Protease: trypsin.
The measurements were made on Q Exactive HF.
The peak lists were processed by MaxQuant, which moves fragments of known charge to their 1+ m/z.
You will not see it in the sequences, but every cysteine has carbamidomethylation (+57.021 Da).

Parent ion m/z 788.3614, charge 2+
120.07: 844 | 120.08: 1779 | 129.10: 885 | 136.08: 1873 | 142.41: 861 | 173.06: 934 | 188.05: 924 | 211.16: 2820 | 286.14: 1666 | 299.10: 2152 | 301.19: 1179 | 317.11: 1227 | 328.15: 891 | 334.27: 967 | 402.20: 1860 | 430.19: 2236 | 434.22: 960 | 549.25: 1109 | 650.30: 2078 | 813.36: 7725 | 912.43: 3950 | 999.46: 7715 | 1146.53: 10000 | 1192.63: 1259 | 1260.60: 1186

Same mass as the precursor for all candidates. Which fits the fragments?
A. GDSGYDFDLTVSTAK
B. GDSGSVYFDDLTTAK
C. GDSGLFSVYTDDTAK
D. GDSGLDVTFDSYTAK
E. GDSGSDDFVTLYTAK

Result: C, GDSGLFSVYTDDTAK. Ion types: b and y; matched: 2 for A, 2 for B, 10 for C, 4 for D and 2 for E.

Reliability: very strong
Annotated peaks:
- imm F, 120.08
- y(1)-H2O, 129.10
- imm Y, 136.08
- b(2), 173.06
- b(4)-H2O, 299.10
- y(3)-H2O, 301.19
- b(4), 317.11
- a(5), 402.20
- b(5), 430.19
- y(4), 434.22
- y(5), 549.25
- y(6), 650.30
- y(7), 813.36
- y(8), 912.43
- y(9), 999.46
- y(10), 1146.53